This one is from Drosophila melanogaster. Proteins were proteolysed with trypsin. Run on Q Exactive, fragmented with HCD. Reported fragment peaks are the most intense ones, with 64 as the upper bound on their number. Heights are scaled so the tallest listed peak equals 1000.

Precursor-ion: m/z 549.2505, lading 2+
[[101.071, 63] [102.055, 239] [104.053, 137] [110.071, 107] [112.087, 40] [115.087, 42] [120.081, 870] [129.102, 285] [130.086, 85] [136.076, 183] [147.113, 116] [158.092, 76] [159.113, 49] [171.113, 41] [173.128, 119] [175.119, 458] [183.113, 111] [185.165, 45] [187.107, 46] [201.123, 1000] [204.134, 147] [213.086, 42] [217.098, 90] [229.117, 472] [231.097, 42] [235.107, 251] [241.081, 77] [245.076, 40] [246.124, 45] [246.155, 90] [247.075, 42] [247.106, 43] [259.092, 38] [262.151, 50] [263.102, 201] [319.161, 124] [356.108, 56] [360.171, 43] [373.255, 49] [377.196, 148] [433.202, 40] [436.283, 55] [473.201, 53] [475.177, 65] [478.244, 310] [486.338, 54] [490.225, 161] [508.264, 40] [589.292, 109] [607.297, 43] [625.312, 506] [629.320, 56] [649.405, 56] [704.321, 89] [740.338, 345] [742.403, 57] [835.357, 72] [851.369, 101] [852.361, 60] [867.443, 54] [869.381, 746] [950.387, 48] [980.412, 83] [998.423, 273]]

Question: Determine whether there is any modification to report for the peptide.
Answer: Modifications to report: none.

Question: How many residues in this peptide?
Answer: Number of residues: 9.

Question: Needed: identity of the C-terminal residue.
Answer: It is arginine (R).

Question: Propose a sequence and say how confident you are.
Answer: VEEDFTMAR 0.99

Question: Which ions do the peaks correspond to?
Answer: y1 = 175.119, y2 = 246.155, y3 = 377.196, y4 = 478.244, y5 = 625.312, y6 = 740.338, y7 = 869.381, y8 = 998.423, b2 = 229.117, y1-17 = 158.092, y3-17 = 360.171, y5-18 = 607.297, y7-18 = 851.369, y8-18 = 980.412, a2 = 201.123, int. EE-28 = 231.097, int. DF-28 = 235.107, int. EE-18 = 241.081, int. ED = 245.076, int. EE = 259.092, int. DF = 263.102, immonium E = 102.055, immonium M = 104.053, immonium R-17 = 112.087, immonium F = 120.081

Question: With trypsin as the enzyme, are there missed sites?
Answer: Missed sites: 0.